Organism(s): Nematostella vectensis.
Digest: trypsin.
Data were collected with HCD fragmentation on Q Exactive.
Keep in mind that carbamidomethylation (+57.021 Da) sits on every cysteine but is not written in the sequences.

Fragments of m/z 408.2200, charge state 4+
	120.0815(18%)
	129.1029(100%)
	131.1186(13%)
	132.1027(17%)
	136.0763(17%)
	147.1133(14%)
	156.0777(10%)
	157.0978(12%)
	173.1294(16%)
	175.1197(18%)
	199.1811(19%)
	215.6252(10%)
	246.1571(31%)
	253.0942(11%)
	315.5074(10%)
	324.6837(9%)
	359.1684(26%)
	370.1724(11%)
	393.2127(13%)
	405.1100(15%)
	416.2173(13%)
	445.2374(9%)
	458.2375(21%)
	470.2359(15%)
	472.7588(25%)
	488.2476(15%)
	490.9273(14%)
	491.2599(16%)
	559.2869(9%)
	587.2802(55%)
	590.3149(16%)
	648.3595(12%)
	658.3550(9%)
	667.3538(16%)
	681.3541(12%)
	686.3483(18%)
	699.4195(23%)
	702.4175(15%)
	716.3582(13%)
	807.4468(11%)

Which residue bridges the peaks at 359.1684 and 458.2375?
The observed gap, 99.0691, agrees with the residue mass of valine (V), 99.0684.

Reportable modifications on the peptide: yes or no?
Modifications to report: none.

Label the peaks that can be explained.
- y1+, 132.10
- y7+, 807.45
- y8++, 472.76
- y8+++, 315.51
- b3+, 359.17
- b4+, 458.24
- b5+, 587.28
- b6+, 686.35
- b12++, 681.35
- a5+, 559.29
- a6+, 658.36

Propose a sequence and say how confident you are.
1) SRDVEVHDGRPIHI: 0.99

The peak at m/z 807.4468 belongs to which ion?
That peak, m/z 807.4468, is y7+: the last 7 residues (DGRPIHI), charge 1+.

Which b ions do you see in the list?
b3, b4, b5, b6 and b12.